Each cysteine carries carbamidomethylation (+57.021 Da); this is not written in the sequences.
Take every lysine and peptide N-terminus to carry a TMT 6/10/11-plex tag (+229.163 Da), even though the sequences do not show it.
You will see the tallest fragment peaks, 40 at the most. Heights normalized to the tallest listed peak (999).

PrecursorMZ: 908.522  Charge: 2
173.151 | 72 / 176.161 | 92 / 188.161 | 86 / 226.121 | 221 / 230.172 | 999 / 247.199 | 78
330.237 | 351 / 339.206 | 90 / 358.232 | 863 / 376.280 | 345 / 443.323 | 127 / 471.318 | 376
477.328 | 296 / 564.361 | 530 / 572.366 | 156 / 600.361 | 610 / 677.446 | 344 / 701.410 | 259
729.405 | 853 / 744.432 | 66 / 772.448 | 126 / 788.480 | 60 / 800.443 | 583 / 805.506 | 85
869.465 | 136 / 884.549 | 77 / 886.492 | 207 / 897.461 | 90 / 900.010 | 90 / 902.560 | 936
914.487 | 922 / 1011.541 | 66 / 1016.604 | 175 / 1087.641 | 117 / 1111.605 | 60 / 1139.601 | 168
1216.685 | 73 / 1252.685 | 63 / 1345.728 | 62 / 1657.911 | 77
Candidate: QLEEANPQLSTK (0.99)
Elemental formula: C73[13C]8H136N18[15N]2O26 | Matched intensity: 94% | Bonds covered: 11 of 11 | From protein: Carbon monoxide dehydrogenase (Dhaf_2798, B8FXA3) | Protein's organism: Desulfitobacterium hafniense | Observed mass: 1815.029 Da | Residues the ladder does not order: none
Labelled peaks:
| m/z | ion |
|---|---|
| 226.12 | internal PQ |
| 230.17 | whole tag |
| 330.24 | a1+ |
| 339.21 | internal PQL |
| 358.23 | b1+ |
| 376.28 | y1+ |
| 443.32 | a2+ |
| 471.32 | b2+ |
| 477.33 | y2+ |
| 564.36 | y3+ |
| 572.37 | a3+ |
| 600.36 | b3+ |
| 677.45 | y4+ |
| 701.41 | a4+ |
| 729.41 | b4+ |
| 772.45 | a5+ |
| 788.48 | y5-NH3+ |
| 800.44 | b5+ |
| 805.51 | y5+ |
| 884.55 | y6-H2O+ |
| 886.49 | a6+ |
| 897.46 | b6-NH3+ |
| 900.01 | precursor-NH3++ |
| 902.56 | y6+ |
| 914.49 | b6+ |
| 1011.54 | b7+ |
| 1016.60 | y7+ |
| 1087.64 | y8+ |
| 1111.61 | a8+ |
| 1139.60 | b8+ |
| 1216.69 | y9+ |
| 1252.69 | b9+ |
| 1345.73 | y10+ |

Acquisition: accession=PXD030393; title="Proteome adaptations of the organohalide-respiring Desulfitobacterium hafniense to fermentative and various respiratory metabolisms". The analysed material came from Desulfitobacterium hafniense DCB-2. Sample conditions: strain: DCB-2; material: cells; extract: OFF-Gel peptide fraction; fraction: 02. Proteolysis was carried out with trypsin. Fragment spectra were generated by HCD and measured on Orbitrap Fusion Lumos.